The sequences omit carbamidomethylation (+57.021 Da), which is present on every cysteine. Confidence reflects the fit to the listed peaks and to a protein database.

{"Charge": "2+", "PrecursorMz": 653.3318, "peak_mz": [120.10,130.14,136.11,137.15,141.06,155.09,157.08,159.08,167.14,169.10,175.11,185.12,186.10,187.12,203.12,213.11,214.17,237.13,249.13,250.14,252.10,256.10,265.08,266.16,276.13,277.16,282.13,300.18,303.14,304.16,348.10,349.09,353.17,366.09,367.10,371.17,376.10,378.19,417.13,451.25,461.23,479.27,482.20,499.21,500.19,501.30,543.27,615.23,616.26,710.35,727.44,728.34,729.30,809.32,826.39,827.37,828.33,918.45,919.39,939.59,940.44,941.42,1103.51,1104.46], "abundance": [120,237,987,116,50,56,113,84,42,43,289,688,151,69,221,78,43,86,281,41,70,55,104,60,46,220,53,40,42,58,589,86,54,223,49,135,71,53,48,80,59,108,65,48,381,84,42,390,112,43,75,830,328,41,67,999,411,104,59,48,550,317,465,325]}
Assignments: [(185.12, "y1"), (300.18, "y2"), (371.17, "y3"), (500.19, "y4"), (615.23, "y5"), (728.34, "y6"), (827.37, "y7"), (940.44, "y8"), (1103.51, "y9"), (203.12, "b2"), (366.09, "b3"), (479.27, "b4"), (167.14, "y1-H2O"), (282.13, "y2-H2O"), (353.17, "y3-H2O"), (482.20, "y4-H2O"), (710.35, "y6-H2O"), (809.32, "y7-H2O"), (543.27, "y9-H2O(2+)"), (348.10, "b3-H2O"), (461.23, "b4-H2O"), (918.45, "b8-NH3"), (175.11, "a2"), (451.25, "a4"), (136.11, "immonium Y"), (367.10, "b3 iso1"), (501.30, "y4 iso1"), (616.26, "y5 iso1"), (729.30, "y6 iso1"), (828.33, "y7 iso1"), (919.39, "b8-NH3 iso1"), (941.42, "y8 iso1"), (1104.46, "y9 iso1")]
Candidate: TTYLVLDEADR(+10) (0.99)
PTMs: a heavy SILAC label on R11
Molecular formula: C50[13C]6H90N10[15N]4O21
Monoisotopic mass: 1304.6488 Da
Precursor error: +0.2 ppm
Explained intensity: 77%
Backbone bonds with an ion: 9 of 10
From protein: Probable ATP-dependent RNA helicase DDX5 (DDX5, P17844)

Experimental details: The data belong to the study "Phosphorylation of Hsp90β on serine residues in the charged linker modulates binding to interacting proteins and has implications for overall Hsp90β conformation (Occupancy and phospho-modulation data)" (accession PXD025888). Species: Homo sapiens. MS instrument: Orbitrap Fusion. Fragments were measured at unit resolution, so match them within 0.5 m/z.